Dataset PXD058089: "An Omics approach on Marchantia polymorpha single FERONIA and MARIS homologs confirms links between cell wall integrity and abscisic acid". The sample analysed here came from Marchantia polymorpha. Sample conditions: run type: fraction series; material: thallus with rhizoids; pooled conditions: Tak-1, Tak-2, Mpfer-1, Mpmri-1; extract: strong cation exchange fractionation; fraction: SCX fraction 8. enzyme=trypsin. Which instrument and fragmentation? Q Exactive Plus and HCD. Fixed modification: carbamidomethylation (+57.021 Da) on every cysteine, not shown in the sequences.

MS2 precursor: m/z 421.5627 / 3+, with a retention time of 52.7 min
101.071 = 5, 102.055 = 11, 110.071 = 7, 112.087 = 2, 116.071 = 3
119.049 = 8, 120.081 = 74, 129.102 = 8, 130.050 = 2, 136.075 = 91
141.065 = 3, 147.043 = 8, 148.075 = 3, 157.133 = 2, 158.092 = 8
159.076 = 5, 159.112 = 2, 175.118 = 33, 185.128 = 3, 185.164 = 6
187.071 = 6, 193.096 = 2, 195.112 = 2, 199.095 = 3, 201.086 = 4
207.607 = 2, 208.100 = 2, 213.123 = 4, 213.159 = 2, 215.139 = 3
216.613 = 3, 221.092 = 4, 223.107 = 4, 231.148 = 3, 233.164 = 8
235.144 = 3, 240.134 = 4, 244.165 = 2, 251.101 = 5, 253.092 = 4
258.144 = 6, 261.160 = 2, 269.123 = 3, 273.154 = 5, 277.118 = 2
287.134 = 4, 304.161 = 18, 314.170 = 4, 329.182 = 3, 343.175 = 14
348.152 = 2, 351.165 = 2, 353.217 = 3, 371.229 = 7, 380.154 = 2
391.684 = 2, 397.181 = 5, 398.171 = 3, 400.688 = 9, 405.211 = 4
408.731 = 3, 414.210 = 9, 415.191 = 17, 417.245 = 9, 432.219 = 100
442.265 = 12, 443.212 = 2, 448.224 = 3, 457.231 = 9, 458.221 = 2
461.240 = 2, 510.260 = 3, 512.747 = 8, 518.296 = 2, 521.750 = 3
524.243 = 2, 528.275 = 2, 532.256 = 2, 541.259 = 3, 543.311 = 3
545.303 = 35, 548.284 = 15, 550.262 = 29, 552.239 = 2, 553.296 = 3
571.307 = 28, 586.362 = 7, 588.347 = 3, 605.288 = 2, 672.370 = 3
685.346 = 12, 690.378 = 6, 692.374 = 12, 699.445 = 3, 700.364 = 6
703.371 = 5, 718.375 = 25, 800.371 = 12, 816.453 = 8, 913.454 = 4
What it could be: {"KEIAEFIQER": "99%"}
Calculated monoisotopic mass: 1261.6667 Da | Precursor mass error: -0.3 ppm | Explained intensity: 55% | Protein: Aminotransferase class I/classII large domain-containing protein (AXG93_4689s1670, A0A176WKI5) | Taxon: Marchantia polymorpha | Neutral mass: 1261.666 Da | Stretches of unproven order: K1-E2
Assignments:
mz,ion
432.22,y3+
120.08,immonium F
545.30,y4+
175.12,y1+
571.31,b5+
718.38,b6+
304.16,y2+
415.19,y3-NH3+
442.27,b4+
692.37,y5+
102.06,immonium E
414.21,y3-H2O+
233.16,FI-CO internal
158.09,y1-NH3+
371.23,b3+
700.36,b6-H2O+
690.38,a6+
258.14,b2+
273.15,y4++
101.07,immonium Q
287.13,y2-NH3+
240.13,b2-H2O+
201.09,AE internal
213.12,b4-NH3++
314.17,EIA internal
553.30,b5-H2O+
543.31,a5+
353.22,b3-H2O+
185.13,IA internal
216.61,y3++
207.61,y3-H2O++
112.09,immonium R-NH3
157.13,IA-CO internal
208.10,y3-NH3++
443.21,EIAE internal
348.15,AEF internal
261.16,FI internal
461.24,IAEF internal
528.28,y4-NH3+
277.12,EF internal